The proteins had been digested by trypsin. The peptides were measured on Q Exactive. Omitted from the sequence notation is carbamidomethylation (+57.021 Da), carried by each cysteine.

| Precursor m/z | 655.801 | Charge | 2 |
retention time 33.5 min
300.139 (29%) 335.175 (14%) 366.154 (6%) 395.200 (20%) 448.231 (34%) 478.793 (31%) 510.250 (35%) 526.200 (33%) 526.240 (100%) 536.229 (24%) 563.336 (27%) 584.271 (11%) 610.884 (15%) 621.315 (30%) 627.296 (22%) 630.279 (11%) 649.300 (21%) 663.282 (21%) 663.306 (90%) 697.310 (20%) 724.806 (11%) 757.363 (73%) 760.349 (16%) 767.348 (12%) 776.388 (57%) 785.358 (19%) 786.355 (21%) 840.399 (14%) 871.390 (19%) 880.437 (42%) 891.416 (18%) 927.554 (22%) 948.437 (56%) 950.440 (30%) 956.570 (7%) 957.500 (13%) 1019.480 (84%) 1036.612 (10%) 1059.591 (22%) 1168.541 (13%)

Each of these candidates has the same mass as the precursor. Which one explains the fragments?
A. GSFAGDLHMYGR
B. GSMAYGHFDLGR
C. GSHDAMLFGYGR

A
Matched b and y ions stand at 10 for A, 1 for B and 2 for C.

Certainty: 99%
Fragment assignments:
| m/z | ion |
|---|---|
| 395.20 | y(3) |
| 510.25 | y(9)^2 |
| 526.24 | y(4) |
| 627.30 | y(11)^2 |
| 630.28 | b(7)-H2O |
| 663.31 | y(5) |
| 757.36 | a(8) |
| 767.35 | b(8)-H2O |
| 776.39 | y(6) |
| 785.36 | b(8) |
| 891.42 | y(7) |
| 948.44 | y(8) |
| 1019.48 | y(9) |